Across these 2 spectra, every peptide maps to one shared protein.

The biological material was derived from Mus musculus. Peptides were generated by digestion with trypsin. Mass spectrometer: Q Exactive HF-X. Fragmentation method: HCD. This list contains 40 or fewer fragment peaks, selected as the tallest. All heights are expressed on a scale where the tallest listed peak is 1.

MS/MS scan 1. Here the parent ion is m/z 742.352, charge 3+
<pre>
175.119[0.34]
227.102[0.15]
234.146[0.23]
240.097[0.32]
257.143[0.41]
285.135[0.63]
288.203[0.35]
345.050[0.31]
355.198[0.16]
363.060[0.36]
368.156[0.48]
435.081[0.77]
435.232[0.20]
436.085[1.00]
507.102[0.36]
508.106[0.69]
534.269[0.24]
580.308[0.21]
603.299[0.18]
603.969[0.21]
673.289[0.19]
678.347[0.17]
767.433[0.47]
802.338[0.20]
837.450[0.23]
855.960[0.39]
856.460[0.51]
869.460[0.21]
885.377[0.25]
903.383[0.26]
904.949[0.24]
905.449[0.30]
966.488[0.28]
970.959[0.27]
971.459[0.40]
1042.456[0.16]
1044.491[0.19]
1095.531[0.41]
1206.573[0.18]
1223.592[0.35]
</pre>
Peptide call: HFSTAEETVQEEEKEIYR 99%
Annotated peaks: {"y1 +R": 175.119, "y4 +EIY": 580.308, "y6 +EK": 837.450, "y7 +E": 966.488, "y8 +E": 1095.531, "y9 +Q": 1223.592, "y16++": 970.959, "y17++ +F": 1044.491, "b2 +HF": 285.135, "b6": 673.289, "b7 +E": 802.338, "b8 +T": 903.383, "y9-NH3": 1206.573, "y9-H2O++": 603.299, "b8-H2O": 885.377, "a2": 257.143, "y16++ iso1": 971.459}

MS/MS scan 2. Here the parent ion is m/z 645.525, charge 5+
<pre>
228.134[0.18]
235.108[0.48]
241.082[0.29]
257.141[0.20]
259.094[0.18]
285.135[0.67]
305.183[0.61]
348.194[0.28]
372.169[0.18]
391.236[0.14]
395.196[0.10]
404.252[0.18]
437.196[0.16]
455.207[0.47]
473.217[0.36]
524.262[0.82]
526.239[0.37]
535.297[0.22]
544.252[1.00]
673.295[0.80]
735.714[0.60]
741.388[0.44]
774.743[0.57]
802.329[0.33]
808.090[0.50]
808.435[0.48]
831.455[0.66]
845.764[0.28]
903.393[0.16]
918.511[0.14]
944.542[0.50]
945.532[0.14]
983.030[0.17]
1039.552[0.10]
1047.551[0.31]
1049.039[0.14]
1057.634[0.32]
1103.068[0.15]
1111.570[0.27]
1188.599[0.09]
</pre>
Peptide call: HFSTAEETVQEEEKEIYRQLLQMVTGK 99%
Annotated peaks: {"y3 +TGK": 305.183, "y4 +V": 404.252, "y5 +M": 535.297, "y15++": 918.511, "y16++ +E": 983.030, "y17++ +E": 1047.551, "y18++ +Q": 1111.570, "y18+++": 741.388, "y20+++ +TV": 808.090, "b2 +HF": 285.135, "b3 +S": 372.169, "b4 +T": 473.217, "b5 +A": 544.252, "b6 +E": 673.295, "b7 +E": 802.329, "b8 +T": 903.393, "y18-NH3++": 1103.068, "b4-H2O": 455.207, "b5-H2O": 526.239, "a2": 257.141, "int VQ": 228.134, "int EE-H2O": 241.082, "int EE": 259.094}
Probably co-isolated: SFLLDLLNATGK/2 at m/z 646.37, with b2 235.108, b3 348.194, y8 831.455, y9 944.542, y10 1057.634

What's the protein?
Sentrin-specific protease 1 (Senp1, P59110).

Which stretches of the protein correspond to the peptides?
HFSTAEETVQEEEKEIYR (178-195), HFSTAEETVQEEEKEIYRQLLQMVTGK (178-204).

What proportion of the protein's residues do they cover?
In residues: 27 of 640, or 4%.